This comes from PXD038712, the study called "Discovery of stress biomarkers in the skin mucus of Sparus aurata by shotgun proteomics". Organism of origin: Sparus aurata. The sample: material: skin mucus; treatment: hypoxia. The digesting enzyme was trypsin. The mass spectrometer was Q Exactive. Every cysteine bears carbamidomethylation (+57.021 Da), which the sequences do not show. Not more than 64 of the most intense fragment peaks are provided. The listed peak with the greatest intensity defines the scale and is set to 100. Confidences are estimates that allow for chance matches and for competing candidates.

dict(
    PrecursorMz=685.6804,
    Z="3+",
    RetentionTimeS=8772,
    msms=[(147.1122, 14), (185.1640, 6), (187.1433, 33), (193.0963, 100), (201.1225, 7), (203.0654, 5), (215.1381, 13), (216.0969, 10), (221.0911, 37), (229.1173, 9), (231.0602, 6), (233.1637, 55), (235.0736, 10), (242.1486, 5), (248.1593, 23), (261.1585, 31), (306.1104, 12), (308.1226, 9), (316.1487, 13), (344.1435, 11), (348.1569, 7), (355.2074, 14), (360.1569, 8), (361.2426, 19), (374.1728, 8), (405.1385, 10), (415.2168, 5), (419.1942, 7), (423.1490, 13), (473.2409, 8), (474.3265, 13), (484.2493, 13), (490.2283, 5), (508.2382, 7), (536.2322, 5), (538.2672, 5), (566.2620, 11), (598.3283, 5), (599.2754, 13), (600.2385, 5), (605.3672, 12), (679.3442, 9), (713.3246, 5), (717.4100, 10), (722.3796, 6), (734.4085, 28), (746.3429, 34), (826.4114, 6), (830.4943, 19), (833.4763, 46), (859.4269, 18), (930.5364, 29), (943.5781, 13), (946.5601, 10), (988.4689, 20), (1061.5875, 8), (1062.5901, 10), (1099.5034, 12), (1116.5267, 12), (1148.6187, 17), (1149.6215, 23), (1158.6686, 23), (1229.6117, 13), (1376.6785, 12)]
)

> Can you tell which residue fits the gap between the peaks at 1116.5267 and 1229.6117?
Gap of 113.0850 observed, consistent with residue mass 113.0841 for leucine or isoleucine (L/I).

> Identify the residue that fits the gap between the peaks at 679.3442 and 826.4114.
gap=147.0672; residue=phenylalanine (F); residue mass=147.0684

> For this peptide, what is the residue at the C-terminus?
Lysine, written K.

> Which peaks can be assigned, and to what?
y1 +K: 147.1122
y3 +HA: 355.2074
y4 +E: 484.2493
y5 +D: 599.2754
y6 +F: 746.3429
y7 +I: 859.4269
y8 +E: 988.4689
y9 +Q: 1116.5267
y10 +L: 1229.6117
y11 +F: 1376.6785
b2 +LF: 261.1585
b5 +ASM(+15.99): 566.2620
b6 +I: 679.3442
b7 +F: 826.4114
y2-NH3: 201.1225
y9-NH3: 1099.5034
a2: 233.1637
a5: 538.2672
int ASM(+15.99): 306.1104
int SM(+15.99)I: 348.1569
int ASM(+15.99)I: 419.1942

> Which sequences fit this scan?
1) LFASM(+15.99)IFLQEIFDEHAK	99%

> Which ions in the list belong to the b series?
b2, b5, b6 and b7.

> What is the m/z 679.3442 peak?
m/z 679.3442 = b6; the first 6 residues (LFASMI), charge 1+.

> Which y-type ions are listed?
y1, y3, y4, y5, y6, y7, y8, y9, y10 and y11.